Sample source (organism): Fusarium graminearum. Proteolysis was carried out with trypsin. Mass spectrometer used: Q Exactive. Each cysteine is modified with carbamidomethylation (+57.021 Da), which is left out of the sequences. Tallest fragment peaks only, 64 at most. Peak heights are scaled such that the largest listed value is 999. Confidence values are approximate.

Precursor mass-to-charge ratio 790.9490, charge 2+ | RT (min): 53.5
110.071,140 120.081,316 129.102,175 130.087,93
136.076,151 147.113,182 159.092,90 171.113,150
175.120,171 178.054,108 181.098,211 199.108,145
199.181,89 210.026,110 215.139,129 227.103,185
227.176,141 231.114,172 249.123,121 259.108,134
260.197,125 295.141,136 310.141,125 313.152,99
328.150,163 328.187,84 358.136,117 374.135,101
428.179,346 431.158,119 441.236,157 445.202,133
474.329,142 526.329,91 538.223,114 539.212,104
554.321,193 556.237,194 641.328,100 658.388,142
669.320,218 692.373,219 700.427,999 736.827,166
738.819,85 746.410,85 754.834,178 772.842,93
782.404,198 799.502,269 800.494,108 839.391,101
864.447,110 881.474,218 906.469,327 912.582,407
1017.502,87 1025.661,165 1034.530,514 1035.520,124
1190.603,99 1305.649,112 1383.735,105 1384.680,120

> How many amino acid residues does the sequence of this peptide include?
14 residues long.

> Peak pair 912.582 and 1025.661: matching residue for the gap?
They sit 113.079 apart, and that matches leucine or isoleucine (L/I) (residue mass 113.084).

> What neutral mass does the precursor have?
1579.883 Da, where the mass equals 2 times (m/z − 1.00728).

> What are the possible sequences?
PTNDQILVPETLLK [very high]

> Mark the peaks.
129.102: y1-H2O, 130.087: y1-NH3, 147.113: y1, 171.113: a2, 181.098: b2-H2O, 199.108: b2, 199.181: int IL-CO, 215.139: int TL, 227.103: int PE, 227.176: int IL, 260.197: y2, 295.141: b3-H2O, 310.141: int PET-H2O, 313.152: b3, 328.150: int PET, 358.136: int NDQ, 428.179: b4, 441.236: int PETL, 474.329: y4, 538.223: b5-H2O, 539.212: b5-NH3, 554.321: int PETLL, 556.237: b5, 641.328: a6, 669.320: b6, 700.427: y6, 782.404: b7, 864.447: b8-NH3, 881.474: b8, 912.582: y8, 1025.661: y9, 1190.603: b11-H2O

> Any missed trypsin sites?
None present.

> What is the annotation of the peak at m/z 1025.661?
The annotation at m/z 1025.661 is y9, which stands for the last 9 residues (ILVPETLLK), charge 1+.